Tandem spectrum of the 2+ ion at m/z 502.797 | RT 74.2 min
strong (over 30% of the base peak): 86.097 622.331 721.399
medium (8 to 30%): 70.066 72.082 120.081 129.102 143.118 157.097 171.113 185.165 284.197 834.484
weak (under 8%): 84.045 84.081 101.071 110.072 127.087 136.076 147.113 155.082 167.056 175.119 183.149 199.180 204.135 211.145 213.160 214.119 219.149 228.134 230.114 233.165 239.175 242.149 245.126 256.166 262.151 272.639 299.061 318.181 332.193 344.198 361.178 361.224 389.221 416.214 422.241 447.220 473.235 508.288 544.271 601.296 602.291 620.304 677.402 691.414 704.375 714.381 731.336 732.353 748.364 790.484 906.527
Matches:
#1 GLIVNFVSR (99%)
Modified residues: none | Calculated monoisotopic mass: 1003.5815 Da | Cleavages seen: 7 of 8 | Order taken from the database: G1-L2
Peaks accounted for: 72.082 = Imm-V; 86.097 = Imm-L/I; 120.081 = Imm-F; 143.118 = a2; 171.113 = b2; 175.119 = y1; 185.165 = IV-28 internal; 213.160 = IV internal; 214.119 = VN internal; 245.126 = y2-17; 262.151 = y2; 284.197 = b3; 361.224 = y3; 508.288 = y4; 622.331 = y5; 704.375 = y6-17; 721.399 = y6; 834.484 = y7

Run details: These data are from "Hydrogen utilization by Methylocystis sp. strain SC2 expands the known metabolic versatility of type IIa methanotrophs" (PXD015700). Source species: Methylocystis hydrogenophila. Sample conditions: strain: SC2; material: cells. Peptides were generated by digestion with trypsin. Instrument for these spectra: Q Exactive.